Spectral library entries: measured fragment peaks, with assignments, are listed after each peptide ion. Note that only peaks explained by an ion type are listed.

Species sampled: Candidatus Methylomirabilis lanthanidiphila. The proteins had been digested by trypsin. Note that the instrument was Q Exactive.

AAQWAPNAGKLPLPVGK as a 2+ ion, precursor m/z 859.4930
129.10 (I=0.17) "y1-H2O"
130.09 (I=0.05) "y1-NH3"
143.08 (I=0.09) "b2"
147.11 (I=0.08) "y1"
204.13 (I=0.15) "y2"
271.14 (I=0.24) "b3"
283.14 (I=0.05) "internal APN"
386.18 (I=0.07) "internal AQW"
400.26 (I=0.36) "y4"
429.22 (I=0.06) "a4"
440.19 (I=0.06) "b4-NH3"
457.22 (I=0.14) "b4"
468.26 (I=0.08) "internal PNAGK"
483.24 (I=0.05) "internal QWAP"
511.23 (I=0.04) "b5-NH3"
528.26 (I=0.16) "b5"
581.34 (I=0.10) "internal PNAGKL"
610.39 (I=0.36) "y6"
723.48 (I=0.08) "y7"
908.60 (I=0.07) "y9"
979.63 (I=0.04) "y10"
1190.73 (I=1.00) "y12"
1261.76 (I=0.20) "y13"
1318.72 (I=0.07) "b13"
1447.83 (I=0.06) "y14"
Conf.: high, 99%